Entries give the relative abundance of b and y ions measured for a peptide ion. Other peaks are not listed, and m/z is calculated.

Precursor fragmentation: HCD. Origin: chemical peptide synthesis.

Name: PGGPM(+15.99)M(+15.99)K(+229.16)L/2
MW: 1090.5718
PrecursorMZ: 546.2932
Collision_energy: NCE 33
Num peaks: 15
155.081 15 b(2)
212.103 21 b(3)
309.156 4 b(4)
440.745 100 y(5)^2
456.191 8 b(5)
469.256 82 y(6)^2
480.746 29 b(7)^2
489.360 42 y(2)
497.767 47 y(7)^2
603.227 2 b(6)
636.395 30 y(3)
783.431 10 y(4)
880.483 4 y(5)
937.505 6 y(6)
994.526 7 y(7)

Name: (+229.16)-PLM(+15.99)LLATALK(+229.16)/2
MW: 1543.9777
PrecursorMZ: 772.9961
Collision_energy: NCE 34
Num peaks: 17
327.223 4 b(1)
376.276 90 y(1)
440.307 61 b(2)
489.360 45 y(2)
560.397 47 y(3)
587.342 34 b(3)
661.445 60 y(4)
700.427 31 b(4)
732.482 100 y(5)
813.511 37 b(5)
845.566 50 y(6)
884.548 23 b(6)
958.650 27 y(7)
985.595 10 b(7)
1056.632 8 b(8)
1105.685 16 y(8)
1169.717 14 b(9)

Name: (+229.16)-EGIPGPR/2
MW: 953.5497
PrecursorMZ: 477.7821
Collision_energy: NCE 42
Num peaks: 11
175.119 28 y(1)
272.172 7 y(2)
329.193 4 y(3)
359.213 18 b(1)
416.234 78 b(2)
426.246 40 y(4)
529.318 100 b(3)
539.330 4 y(5)
596.352 36 y(6)
626.371 5 b(4)
683.393 34 b(5)

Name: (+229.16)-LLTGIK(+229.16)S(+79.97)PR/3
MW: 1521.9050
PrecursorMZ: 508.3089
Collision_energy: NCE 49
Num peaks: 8
175.119 92 y(1)
272.172 100 y(2)
343.254 69 b(1)
456.338 33 b(2)
542.878 5 b(6)^2
557.386 19 b(3)
614.407 39 b(4)
727.492 8 b(5)

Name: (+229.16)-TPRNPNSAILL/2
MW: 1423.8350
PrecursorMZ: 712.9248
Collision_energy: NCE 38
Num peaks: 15
132.102 2 y(1)
245.186 17 y(2)
331.218 14 b(1)
455.259 6 b(6)^2
498.775 26 b(7)^2
534.293 100 b(8)^2
584.372 3 b(3)
590.835 81 b(9)^2
647.377 32 b(10)^2
698.415 4 b(4)
909.510 1 b(6)
996.542 3 b(7)
1067.579 17 b(8)
1094.632 13 y(10)
1180.664 10 b(9)

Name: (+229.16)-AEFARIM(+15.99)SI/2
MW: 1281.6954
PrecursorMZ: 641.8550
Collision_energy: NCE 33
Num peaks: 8
219.134 67 y(2)
301.207 67 b(1)
402.732 100 b(5)^2
430.250 67 b(2)
576.308 33 b(8)^2
577.318 67 b(3)
648.355 33 b(4)
1064.576 33 b(7)

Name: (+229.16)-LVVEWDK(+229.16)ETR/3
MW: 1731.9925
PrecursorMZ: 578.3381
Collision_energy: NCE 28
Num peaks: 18
175.119 16 y(1)
276.167 100 y(2)
343.254 9 b(1)
381.737 93 y(4)^2
405.209 1 y(3)
439.251 2 y(5)^2
442.323 5 b(2)
532.290 55 y(6)^2
541.391 7 b(3)
596.812 2 y(7)^2
646.346 4 y(8)^2
664.903 8 b(7)^2
670.434 18 b(4)
695.880 10 y(9)^2
729.424 78 b(8)^2
779.948 11 b(9)^2
856.513 1 b(5)
971.540 13 b(6)

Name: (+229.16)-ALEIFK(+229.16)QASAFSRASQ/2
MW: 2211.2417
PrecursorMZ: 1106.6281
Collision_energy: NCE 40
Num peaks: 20
147.076 13 y(1)
301.207 80 b(1)
414.291 40 b(2)
543.334 100 b(3)
548.279 10 y(5)
656.418 35 b(4)
680.424 6 b(8)^2
695.347 8 y(6)
723.940 8 b(9)^2
759.458 8 b(10)^2
766.384 6 y(7)
778.923 7 y(12)^2
803.486 18 b(5)
832.992 5 b(11)^2
853.416 11 y(8)
876.508 7 b(12)^2
924.453 16 y(9)
1052.512 17 y(10)
1288.803 8 b(7)
1409.770 7 y(11)

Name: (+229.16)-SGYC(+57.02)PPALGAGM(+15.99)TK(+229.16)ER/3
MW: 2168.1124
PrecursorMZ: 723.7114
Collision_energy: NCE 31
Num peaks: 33
175.119 47 y(1)
304.162 4 y(2)
317.202 21 b(1)
331.213 19 y(3)^2
374.224 9 b(2)
381.737 9 y(4)^2
455.255 2 y(5)^2
483.766 4 y(6)^2
519.284 6 y(7)^2
537.287 28 b(3)
547.795 12 y(8)^2
604.337 8 y(9)^2
688.382 57 y(11)^2
697.318 100 b(4)
736.908 53 y(12)^2
762.467 6 y(4)
794.370 3 b(5)
816.924 16 y(13)^2
898.455 6 y(14)^2
926.966 15 y(15)^2
933.486 4 b(14)^2
962.460 32 b(7)
966.524 28 y(6)
998.008 40 b(15)^2
1037.561 5 y(7)
1075.544 13 b(8)
1094.583 22 y(8)
1132.566 6 b(9)
1203.603 4 b(10)
1207.667 9 y(9)
1278.704 3 y(10)
1375.756 6 y(11)
1472.809 5 y(12)

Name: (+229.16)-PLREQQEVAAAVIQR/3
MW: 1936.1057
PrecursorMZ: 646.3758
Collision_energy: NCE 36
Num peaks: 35
175.119 65 y(1)
293.687 1 y(5)^2
298.708 9 b(3)^2
303.178 6 y(2)
329.206 3 y(6)^2
363.229 7 b(4)^2
416.262 10 y(3)
427.258 7 b(5)^2
440.307 7 b(2)
491.288 15 b(6)^2
515.330 10 y(4)
542.809 3 y(10)^2
555.809 46 b(7)^2
586.367 41 y(5)
605.343 32 b(8)^2
640.862 59 b(9)^2
657.404 65 y(6)
676.380 74 b(10)^2
711.899 100 b(11)^2
725.451 4 b(4)
728.441 59 y(7)
761.433 38 b(12)^2
805.952 4 y(14)^2
817.975 6 b(13)^2
827.510 32 y(8)
853.509 44 b(5)
882.004 44 b(14)^2
956.552 18 y(9)
1084.611 7 y(10)
1110.610 7 b(7)
1209.679 4 b(8)
1212.670 6 y(11)
1341.712 6 y(12)
1351.753 4 b(10)
1422.790 6 b(11)